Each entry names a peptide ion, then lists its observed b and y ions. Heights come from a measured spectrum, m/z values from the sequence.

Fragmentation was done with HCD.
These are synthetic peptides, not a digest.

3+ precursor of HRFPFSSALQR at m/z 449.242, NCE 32
[147.587, 4] b2²⁺
[175.119, 29] y1
[208.634, 2] y3²⁺
[221.121, 29] b3²⁺
[244.153, 1] y4²⁺
[269.648, 27] b4²⁺
[287.669, 1] y5²⁺
[294.167, 22] b2
[303.178, 19] y2
[331.185, 1] y6²⁺
[343.182, 31] b5²⁺
[386.698, 21] b6²⁺
[416.262, 43] y3
[430.214, 9] b7²⁺
[441.236, 41] b3
[453.246, 4] y8²⁺
[465.733, 7] b8²⁺
[487.299, 46] y4
[538.288, 2] b4
[574.331, 69] y5
[604.830, 21] y10²⁺
[661.363, 100] y6
[685.357, 15] b5
[772.389, 4] b6
[808.431, 16] y7
[859.421, 2] b7
[905.484, 4] y8
[930.458, 5] b8
[1052.552, 1] y9

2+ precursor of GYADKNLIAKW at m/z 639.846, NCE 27
[205.097, 25] y1
[221.092, 42] b2
[292.129, 14] b3
[333.192, 62] y2
[381.693, 3] b7²⁺
[404.229, 44] y3
[407.156, 12] b4
[436.771, 7] y7²⁺
[438.235, 1] b8²⁺
[494.285, 11] y8²⁺
[517.313, 11] y4
[529.803, 36] y9²⁺
[535.251, 8] b5
[537.801, 10] b10²⁺
[611.335, 9] y10²⁺
[649.294, 16] b6
[744.440, 16] y6
[762.378, 50] b7
[872.535, 15] y7
[875.462, 80] b8
[946.499, 100] b9
[987.562, 21] y8
[1058.599, 29] y9
[1074.594, 17] b10

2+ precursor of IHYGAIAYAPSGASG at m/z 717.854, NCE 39
[163.071, 78] y2
[251.150, 100] b2
[291.130, 4] y4
[363.700, 3] b7²⁺
[378.162, 9] y5
[414.214, 51] b3
[445.232, 4] b8²⁺
[471.235, 23] b4
[475.215, 54] y6
[480.751, 1] b9²⁺
[542.272, 87] b5
[546.252, 10] y7
[655.356, 42] b6
[726.393, 68] b7
[889.457, 29] b8
[960.494, 26] b9
[1201.600, 1] b12